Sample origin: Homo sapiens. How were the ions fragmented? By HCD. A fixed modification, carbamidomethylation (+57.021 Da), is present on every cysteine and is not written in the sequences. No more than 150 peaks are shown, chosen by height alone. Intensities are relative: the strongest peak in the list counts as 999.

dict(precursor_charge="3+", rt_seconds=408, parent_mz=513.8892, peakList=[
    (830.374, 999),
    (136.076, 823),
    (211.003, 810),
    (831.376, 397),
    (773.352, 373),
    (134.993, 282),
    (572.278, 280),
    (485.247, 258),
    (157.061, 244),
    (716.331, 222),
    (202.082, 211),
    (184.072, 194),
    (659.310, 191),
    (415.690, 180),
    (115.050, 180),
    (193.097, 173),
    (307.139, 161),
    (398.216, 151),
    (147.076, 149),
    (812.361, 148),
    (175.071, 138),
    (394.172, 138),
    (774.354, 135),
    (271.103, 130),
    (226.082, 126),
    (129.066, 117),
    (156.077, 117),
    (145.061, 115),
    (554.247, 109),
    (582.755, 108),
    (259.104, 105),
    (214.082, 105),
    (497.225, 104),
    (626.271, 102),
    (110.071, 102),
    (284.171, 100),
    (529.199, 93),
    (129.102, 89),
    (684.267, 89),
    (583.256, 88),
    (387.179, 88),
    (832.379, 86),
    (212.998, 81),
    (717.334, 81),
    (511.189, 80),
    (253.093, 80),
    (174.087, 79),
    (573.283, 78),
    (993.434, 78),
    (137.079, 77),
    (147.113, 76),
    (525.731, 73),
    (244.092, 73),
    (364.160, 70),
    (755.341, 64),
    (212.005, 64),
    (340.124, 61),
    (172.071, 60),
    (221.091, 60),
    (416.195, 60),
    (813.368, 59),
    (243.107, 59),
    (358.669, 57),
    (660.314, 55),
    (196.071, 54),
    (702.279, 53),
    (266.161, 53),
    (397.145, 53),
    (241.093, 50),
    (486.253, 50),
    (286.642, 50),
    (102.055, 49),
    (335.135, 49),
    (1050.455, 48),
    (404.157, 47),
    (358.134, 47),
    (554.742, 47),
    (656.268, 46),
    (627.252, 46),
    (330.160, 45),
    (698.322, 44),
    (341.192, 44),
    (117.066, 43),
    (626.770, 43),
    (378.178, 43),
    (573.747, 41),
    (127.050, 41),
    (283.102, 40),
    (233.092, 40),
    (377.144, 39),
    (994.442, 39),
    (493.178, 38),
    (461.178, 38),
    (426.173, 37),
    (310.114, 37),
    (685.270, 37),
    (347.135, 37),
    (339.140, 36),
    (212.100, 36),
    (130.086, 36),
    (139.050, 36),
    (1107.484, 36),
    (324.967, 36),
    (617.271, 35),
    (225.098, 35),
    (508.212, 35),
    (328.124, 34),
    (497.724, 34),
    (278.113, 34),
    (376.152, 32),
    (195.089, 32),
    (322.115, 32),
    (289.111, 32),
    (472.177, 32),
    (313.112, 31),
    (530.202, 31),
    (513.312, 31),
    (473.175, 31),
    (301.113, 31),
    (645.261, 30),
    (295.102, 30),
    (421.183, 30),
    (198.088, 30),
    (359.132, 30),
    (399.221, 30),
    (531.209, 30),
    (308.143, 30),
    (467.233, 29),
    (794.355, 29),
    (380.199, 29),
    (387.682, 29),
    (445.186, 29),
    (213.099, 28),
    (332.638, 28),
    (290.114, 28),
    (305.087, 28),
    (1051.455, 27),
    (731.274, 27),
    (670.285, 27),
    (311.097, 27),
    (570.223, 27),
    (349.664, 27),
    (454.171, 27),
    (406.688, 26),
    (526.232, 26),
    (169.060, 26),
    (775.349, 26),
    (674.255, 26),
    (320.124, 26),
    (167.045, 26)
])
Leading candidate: GGSSSGGGYGGGSSSGGHK (99%)
Formula: C59H90N22O27 | Calculated mass: 1538.6346 Da | Mass error: +7.3 ppm | Share of listed intensity explained: 68% | Cleavages seen: 17 of 18 | Source protein: Keratin, type I cytoskeletal 10 (KRT10, P13645) | Residues: 549-567 | Residues the ladder does not order: none
Interpreted peaks: 147.113: y1 | 284.171: y2 | 341.192: y3 | 398.216: y4 | 485.247: y5 | 572.278: y6 | 286.642: y6 2+ | 659.310: y7 | 330.160: y7 2+ | 716.331: y8 | 358.669: y8 2+ | 773.352: y9 | 387.179: y9 2+ | 830.374: y10 | 415.690: y10 2+ | 993.434: y11 | 497.225: y11 2+ | 1050.455: y12 | 525.731: y12 2+ | 1107.484: y13 | 554.247: y13 2+ | 582.755: y14 2+ | 626.271: y15 2+ | 115.050: b2 | 202.082: b3 | 289.111: b4 | 129.102: y1-H2O | 130.086: y1-NH3 | 266.161: y2-H2O | 467.233: y5-H2O | 698.322: y8-H2O | 349.664: y8-H2O 2+ | 755.341: y9-H2O | 378.178: y9-H2O 2+ | 812.361: y10-H2O | 406.688: y10-H2O 2+ | 573.747: y14-H2O 2+ | 617.271: y15-H2O 2+ | 184.072: b3-H2O | 271.103: b4-H2O | 358.134: b5-H2O | 472.177: b7-H2O | 529.199: b8-H2O | 174.087: a3 | 508.212: p-NH3 3+ | 117.066: int. GS-CO | 127.050: int. GS-H2O | 145.061: int. GS | 147.076: int. SS-CO | 157.061: int. SS-H2O | 172.071: int. GGG | 175.071: int. SS | 193.097: int. GY-CO | 195.089: int. GH | 221.091: int. GY | 259.104: int. SGGG | 278.113: int. GGY | 335.135: int. GGGY | 339.140: int. SGGH | 110.071: Imm-H | 136.076: Imm-Y | 137.079: Imm-Y isotope | 387.682: y9 2+ isotope | 399.221: y4 isotope | 416.195: y10 2+ isotope | 486.253: y5 isotope | 497.724: y11 2+ isotope | 526.232: y12 2+ isotope | 530.202: b8-H2O isotope | 573.283: y6 isotope | 583.256: y14 2+ isotope | 626.770: y15 2+ isotope | 660.314: y7 isotope | 717.334: y8 isotope | 774.354: y9 isotope | 813.368: y10-H2O isotope | 831.376: y10 isotope | 832.379: y10 2nd isotope | 994.442: y11 isotope | 1051.455: y12 isotope